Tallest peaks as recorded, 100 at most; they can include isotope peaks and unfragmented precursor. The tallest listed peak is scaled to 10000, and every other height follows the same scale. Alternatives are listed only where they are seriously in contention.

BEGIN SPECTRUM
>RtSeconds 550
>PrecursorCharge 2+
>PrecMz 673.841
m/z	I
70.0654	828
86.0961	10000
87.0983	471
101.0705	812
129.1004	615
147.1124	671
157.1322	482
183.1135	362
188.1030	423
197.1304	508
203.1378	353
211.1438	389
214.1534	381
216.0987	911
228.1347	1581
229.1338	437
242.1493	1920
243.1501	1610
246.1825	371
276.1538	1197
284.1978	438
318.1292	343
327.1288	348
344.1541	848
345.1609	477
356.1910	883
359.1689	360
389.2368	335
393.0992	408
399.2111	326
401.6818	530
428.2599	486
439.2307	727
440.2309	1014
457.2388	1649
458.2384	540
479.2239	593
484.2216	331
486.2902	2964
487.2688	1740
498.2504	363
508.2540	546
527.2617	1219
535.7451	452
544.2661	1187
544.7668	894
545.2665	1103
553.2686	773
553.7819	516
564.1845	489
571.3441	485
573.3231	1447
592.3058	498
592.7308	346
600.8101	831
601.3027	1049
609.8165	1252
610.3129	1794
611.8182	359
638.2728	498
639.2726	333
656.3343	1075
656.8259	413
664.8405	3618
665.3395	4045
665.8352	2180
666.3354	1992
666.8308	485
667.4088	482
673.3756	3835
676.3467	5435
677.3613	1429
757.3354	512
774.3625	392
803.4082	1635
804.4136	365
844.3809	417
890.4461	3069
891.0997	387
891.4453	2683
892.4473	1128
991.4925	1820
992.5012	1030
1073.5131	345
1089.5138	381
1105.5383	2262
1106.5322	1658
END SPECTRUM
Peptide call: GAINTSETSPIEK - 0.99
PTMs: none; Formula: C56H95N15O23; Backbone bonds with an ion: 10 of 12; From protein: ATP synthase subunit alpha (atpA, G4SWW7); Position in protein: 119-131; Species: Methylotuvimicrobium alcaliphilum; Residues the ladder does not order: G1-A2, E7-T8
Labelled peaks:
70.0654 imm(P)
86.0961 imm(L/I)
87.0983 imm(L/I) isotope
101.0705 a(2)
129.1004 y(1)-H2O
147.1124 y(1)
188.1030 int NT-CO
211.1438 int PI
214.1534 a(3)
216.0987 int NT
228.1347 int IN
242.1493 b(3)
276.1538 y(2)
318.1292 int TSE
356.1910 b(4)
389.2368 y(3)
439.2307 b(5)-H2O
457.2388 b(5)
458.2384 b(5) isotope
486.2902 y(4)
544.2661 b(6)
553.2686 y(10)++
573.3231 y(5)
600.8101 y(11)-H2O++
601.3027 y(11)-NH3++
609.8165 y(11)++
610.3129 y(11)++ isotope
664.8405 p-H2O++
665.3395 p-NH3++
665.8352 p-NH3++ isotope
666.3354 p-NH3++ 2nd isotope
666.8308 p-NH3++ 3rd isotope
757.3354 b(8)-NH3
774.3625 b(8)
803.4082 y(7)
804.4136 y(7) isotope
890.4461 y(8)
891.4453 y(8) isotope
892.4473 y(8) 2nd isotope
991.4925 y(9)
992.5012 y(9) isotope
1105.5383 y(10)
1106.5322 y(10) isotope

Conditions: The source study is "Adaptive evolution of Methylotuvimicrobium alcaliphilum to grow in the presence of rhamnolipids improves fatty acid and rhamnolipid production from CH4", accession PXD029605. Sample from Methylotuvimicrobium alcaliphilum 20Z. Batch cultures in 10 ml Pi medium (3% NaCl) under methane:air at 30°C; cells harvested at 24 and 48 h, stored at −80°C; whole-proteome digestion and LC-MS/MS per published protocol; label-free NSAF quantification. Sample conditions: material: cells; medium: Pi medium with methane. Digestion enzyme: trypsin. The data come from 6550 iFunnel Q-TOF LC/MS.